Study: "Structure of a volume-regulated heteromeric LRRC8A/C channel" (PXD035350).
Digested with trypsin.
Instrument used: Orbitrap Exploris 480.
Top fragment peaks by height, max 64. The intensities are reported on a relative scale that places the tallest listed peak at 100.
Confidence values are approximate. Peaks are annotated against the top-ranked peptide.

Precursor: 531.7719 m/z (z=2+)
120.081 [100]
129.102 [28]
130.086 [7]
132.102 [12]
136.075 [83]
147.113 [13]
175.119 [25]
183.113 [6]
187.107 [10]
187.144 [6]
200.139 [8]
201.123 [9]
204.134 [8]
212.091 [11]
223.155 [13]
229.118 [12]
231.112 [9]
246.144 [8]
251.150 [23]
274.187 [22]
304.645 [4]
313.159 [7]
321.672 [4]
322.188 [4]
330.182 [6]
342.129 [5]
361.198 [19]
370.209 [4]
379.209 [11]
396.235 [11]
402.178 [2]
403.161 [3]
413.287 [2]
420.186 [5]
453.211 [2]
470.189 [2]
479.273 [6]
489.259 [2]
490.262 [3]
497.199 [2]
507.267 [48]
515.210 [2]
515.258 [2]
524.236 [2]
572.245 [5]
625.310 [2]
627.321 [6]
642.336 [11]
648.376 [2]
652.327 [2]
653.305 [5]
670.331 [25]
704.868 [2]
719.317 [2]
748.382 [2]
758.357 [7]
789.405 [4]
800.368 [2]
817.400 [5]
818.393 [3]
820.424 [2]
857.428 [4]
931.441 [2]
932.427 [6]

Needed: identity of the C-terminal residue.
L/I = leucine or isoleucine.

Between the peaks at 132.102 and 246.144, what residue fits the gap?
The match is asparagine (N): gap 114.042, residue mass 114.043.

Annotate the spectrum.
{"132.102": "y1", "246.144": "y2", "251.150": "b2", "379.209": "b3", "507.267": "b4", "670.331": "b5", "817.400": "b6", "931.441": "b7", "229.118": "y2-17", "361.198": "b3-18", "489.259": "b4-18", "653.305": "b5-17", "800.368": "b6-17", "223.155": "a2", "479.273": "a4", "642.336": "a5", "789.405": "a6", "370.209": "int. LQQ", "420.186": "int. QQY", "120.081": "imm. F", "136.075": "imm. Y"}

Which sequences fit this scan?
#1 HLQQYFNL [very strong]

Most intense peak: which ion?
m/z: 120.081 | Ion: imm. F | Description: the immonium ion of phenylalanine